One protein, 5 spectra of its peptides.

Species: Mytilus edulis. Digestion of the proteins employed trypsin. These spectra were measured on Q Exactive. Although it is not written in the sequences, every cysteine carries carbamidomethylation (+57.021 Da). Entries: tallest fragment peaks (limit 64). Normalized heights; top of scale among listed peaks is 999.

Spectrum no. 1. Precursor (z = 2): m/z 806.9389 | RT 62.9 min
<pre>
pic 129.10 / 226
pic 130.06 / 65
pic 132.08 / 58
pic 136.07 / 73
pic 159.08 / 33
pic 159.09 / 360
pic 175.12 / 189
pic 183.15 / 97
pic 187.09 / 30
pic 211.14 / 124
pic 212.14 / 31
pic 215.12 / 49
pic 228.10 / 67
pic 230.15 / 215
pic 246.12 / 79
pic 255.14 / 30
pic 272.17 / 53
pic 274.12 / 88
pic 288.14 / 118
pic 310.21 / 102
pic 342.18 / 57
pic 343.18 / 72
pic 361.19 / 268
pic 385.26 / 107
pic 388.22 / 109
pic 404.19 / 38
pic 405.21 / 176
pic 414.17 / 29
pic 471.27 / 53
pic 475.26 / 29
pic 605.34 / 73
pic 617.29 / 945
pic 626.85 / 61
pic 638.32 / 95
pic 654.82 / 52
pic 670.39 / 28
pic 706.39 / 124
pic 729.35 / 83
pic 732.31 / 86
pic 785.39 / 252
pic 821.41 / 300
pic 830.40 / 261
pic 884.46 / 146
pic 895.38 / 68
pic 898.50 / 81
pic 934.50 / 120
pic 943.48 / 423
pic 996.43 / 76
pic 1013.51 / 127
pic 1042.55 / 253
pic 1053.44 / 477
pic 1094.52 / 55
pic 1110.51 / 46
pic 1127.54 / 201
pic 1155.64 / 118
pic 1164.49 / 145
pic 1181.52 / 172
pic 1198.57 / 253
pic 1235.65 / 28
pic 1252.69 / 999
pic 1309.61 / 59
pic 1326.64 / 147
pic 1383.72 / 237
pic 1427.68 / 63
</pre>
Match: TKMPLVITEEQAPR, 0.99
Peak assignments: 1252.69 y11 | 943.48 y8 | 361.19 b3 | 830.40 y7 | 1042.55 y9 | 1383.72 y12 | 230.15 b2 | 175.12 y1 | 1155.64 y10 | 310.21 int(PLV) | 729.35 y6 | 343.18 b3-H2O | 626.85 y11++ | 342.18 int(MPL) | 471.27 y4 | 272.17 y2 | 212.14 b2-H2O | 255.14 y2-NH3 | 1235.65 y11-NH3 | 670.39 b6
Likely co-fragmented peptide: WTQANEVFYGKDR, 2+, precursor 807.39. Ions: 475.26 y4 | 638.32 y5 | 785.39 y6 | 884.46 y7 | 1013.51 y8 | 1127.54 y9 | 1198.57 y10 | 1326.64 y11 | 1427.68 y12

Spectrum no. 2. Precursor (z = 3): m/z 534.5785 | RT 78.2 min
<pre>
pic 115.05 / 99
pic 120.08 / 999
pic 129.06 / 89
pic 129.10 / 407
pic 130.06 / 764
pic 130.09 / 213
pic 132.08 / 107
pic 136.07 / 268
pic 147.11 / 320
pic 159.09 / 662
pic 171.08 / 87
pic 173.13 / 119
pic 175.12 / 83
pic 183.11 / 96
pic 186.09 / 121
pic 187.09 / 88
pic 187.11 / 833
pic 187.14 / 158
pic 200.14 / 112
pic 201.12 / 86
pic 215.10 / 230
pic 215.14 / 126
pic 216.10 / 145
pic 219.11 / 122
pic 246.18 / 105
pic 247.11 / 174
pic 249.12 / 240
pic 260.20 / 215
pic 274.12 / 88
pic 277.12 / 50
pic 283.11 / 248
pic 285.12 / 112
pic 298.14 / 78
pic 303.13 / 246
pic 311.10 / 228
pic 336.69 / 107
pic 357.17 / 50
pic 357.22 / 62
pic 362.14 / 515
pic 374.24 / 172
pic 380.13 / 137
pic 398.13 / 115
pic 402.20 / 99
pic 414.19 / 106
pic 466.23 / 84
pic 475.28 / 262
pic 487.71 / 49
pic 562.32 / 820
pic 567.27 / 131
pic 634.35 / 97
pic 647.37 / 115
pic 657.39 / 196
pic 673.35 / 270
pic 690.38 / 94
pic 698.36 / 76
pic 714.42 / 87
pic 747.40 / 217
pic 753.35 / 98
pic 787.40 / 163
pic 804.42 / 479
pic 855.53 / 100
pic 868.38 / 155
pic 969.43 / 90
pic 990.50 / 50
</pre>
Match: DVM[Oxidation]YSWGGQSTNIK, 0.99
Peak assignments: 187.11 a2 | 562.32 y5 | 159.09 immonium W | 362.14 b3 | 804.42 y8 | 129.10 y1-H2O | 147.11 y1 | 673.35 y6-NH3 | 136.07 immonium Y | 475.28 y4 | 283.11 int(M[Oxidation]Y-CO) | 303.13 int(STN) | 215.10 b2 | 311.10 int(M[Oxidation]Y) | 747.40 y7 | 260.20 y2 | 130.09 y1-NH3 | 247.11 int(VM[Oxidation]) | 374.24 y3 | 787.40 y8-NH3 | 216.10 int(QS) | 380.13 int(M[Oxidation]YS-H2O) | 186.09 int(GQ) | 398.13 int(M[Oxidation]YS) | 285.12 int(STN-H2O) | 336.69 y6-H2O++ | 115.05 int(GG) | 690.38 y6 | 274.12 int(SW) | 298.14 b3-CH4SO | 357.22 y3-NH3 | 990.50 y9

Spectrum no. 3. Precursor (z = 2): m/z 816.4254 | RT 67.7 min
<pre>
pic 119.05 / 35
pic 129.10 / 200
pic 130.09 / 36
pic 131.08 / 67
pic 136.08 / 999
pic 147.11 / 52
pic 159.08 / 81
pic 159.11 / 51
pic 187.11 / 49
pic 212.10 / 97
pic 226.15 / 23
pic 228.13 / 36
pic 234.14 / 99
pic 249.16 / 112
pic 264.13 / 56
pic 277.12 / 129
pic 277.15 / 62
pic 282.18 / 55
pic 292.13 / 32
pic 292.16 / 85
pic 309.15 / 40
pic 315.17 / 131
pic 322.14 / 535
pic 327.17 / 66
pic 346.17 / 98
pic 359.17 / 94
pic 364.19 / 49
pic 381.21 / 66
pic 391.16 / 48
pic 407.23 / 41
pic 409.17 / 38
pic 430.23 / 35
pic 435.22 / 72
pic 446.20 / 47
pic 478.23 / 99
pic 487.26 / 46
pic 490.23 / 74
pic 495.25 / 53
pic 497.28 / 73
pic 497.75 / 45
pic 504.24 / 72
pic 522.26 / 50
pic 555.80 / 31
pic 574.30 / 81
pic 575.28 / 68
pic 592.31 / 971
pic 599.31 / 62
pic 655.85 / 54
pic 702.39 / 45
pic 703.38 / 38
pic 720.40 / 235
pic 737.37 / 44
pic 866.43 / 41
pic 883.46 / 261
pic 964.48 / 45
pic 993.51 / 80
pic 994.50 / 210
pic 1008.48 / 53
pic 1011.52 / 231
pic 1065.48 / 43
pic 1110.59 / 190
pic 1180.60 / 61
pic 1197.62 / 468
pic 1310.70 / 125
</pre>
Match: SAYLSVQYKPNFSK, 0.99
Peak assignments: 136.08 immonium Y | 592.31 y5 | 322.14 b3 | 1197.62 y10 | 883.46 y7 | 720.40 y6 | 1011.52 y8 | 994.50 y8-NH3 | 129.10 y1-H2O | 1110.59 y9 | 315.17 int(SVQ) | 1310.70 y11 | 249.16 int(YL-CO) | 234.14 y2 | 478.23 y4-NH3 | 212.10 int(PN) | 359.17 int(PNF) | 292.16 int(YK) | 574.30 y5-H2O | 159.08 b2 | 993.51 y8-H2O | 504.24 b5-H2O | 435.22 b4 | 575.28 y5-NH3 | 131.08 a2 | 381.21 y3 | 277.15 int(YL) | 599.31 y10++ | 1180.60 y10-NH3 | 655.85 y11++ | 495.25 y4 | 147.11 y1 | 159.11 int(SV-CO) | 522.26 b5 | 187.11 int(SV) | 364.19 y3-NH3 | 446.20 int(PNFS) | 487.26 int(KPNF) | 702.39 y6-H2O | 497.75 y8-NH3++ | 407.23 a4 | 866.43 y7-NH3 | 703.38 y6-NH3 | 228.13 int(VQ) | 130.09 y1-NH3 | 555.80 y9++ | 226.15 int(KP)

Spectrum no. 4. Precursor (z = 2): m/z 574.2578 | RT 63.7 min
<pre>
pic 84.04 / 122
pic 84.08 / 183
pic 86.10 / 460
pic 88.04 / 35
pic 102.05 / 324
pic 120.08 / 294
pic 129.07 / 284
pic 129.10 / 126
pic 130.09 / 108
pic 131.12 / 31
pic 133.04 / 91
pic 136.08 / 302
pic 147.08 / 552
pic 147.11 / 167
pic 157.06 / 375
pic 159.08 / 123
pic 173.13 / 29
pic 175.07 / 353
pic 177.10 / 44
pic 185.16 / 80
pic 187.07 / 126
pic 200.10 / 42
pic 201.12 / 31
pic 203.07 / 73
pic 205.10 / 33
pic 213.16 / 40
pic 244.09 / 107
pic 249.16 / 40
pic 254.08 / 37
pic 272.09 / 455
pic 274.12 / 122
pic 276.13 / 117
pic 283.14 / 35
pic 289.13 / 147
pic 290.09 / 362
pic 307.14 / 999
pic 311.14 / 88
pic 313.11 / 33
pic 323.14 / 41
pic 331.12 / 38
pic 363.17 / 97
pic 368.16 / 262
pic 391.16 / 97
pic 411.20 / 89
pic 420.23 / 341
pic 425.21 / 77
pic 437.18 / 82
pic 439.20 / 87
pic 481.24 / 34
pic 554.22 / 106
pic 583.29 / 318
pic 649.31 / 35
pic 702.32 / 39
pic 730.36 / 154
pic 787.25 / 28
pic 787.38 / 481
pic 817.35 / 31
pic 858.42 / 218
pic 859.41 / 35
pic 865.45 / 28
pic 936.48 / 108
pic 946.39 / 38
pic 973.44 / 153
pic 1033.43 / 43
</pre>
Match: SSDAGFYICK, 0.99
Peak assignments: 307.14 y2 | 147.08 a2 | 787.38 y6 | 86.10 immonium L/I | 272.09 b3-H2O | 157.06 b2-H2O | 290.09 b3 | 175.07 b2 | 420.23 y3 | 583.29 y4 | 136.08 immonium Y | 120.08 immonium F | 129.07 int(AG) | 368.16 int(GFY) | 858.42 y7 | 84.08 immonium K-NH3 | 147.11 y1 | 730.36 y5 | 973.44 y8 | 289.13 y2-H2O | 187.07 int(DA) | 129.10 y1-H2O | 159.08 int(DA-CO) | 274.12 int(IC) | 276.13 int(AGF) | 130.09 y1-NH3 | 244.09 int(DAG) | 391.16 int(DAGF) | 133.04 immonium C(cam) | 311.14 int(FY) | 439.20 int(AGFY) | 437.18 int(YIC) | 203.07 int(SD) | 177.10 int(GF-CO) | 331.12 int(SDAG) | 88.04 immonium D | 283.14 int(FY-CO) | 481.24 int(GFYI) | 205.10 int(GF)

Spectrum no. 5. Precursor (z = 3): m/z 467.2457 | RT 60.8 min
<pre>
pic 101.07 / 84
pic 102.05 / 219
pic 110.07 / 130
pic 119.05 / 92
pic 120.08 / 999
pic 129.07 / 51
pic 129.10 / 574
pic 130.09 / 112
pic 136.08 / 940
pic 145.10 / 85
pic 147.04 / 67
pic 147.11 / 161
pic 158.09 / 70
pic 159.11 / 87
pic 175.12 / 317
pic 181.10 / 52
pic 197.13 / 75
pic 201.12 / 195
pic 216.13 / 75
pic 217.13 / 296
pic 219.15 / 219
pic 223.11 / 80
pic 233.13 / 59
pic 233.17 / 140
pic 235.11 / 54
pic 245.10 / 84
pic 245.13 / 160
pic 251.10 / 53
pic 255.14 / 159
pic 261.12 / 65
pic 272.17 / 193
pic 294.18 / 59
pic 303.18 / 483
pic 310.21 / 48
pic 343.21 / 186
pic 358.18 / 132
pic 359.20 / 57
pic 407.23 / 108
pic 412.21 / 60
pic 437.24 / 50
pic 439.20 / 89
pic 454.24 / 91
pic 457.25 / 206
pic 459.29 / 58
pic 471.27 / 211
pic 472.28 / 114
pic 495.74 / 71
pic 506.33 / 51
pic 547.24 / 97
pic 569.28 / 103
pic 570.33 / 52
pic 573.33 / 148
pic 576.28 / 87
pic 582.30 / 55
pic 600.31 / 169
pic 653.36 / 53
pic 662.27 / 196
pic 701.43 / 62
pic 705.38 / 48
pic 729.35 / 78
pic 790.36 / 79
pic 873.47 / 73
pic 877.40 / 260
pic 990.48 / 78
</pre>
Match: M[Oxidation]PLVITEEQAPR, 0.99
Peak assignments: 175.12 y1 | 102.05 immonium E | 471.27 y4 | 457.25 b4 | 272.17 y2 | 343.21 y3 | 600.31 y5 | 255.14 y2-NH3 | 358.18 b3 | 454.24 y4-NH3 | 101.07 immonium Q | 245.10 b2 | 729.35 y6 | 158.09 y1-NH3 | 294.18 b3-CH4SO | 582.30 y5-H2O | 653.36 b6-H2O | 181.10 b2-CH4SO | 570.33 b5 | 506.33 b5-CH4SO | 310.21 int(PLV)

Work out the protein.
NCAM (MEDL_9544, A0A8S3QLI7).

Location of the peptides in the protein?
TKMPLVITEEQAPR (109-122), MPLVITEEQAPR (111-122), SSDAGFYICK (372-381), SAYLSVQYKPNFSK (392-405), DVMYSWGGQSTNIK (409-422).

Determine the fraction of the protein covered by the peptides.
9% of the sequence (52 out of 566 residues).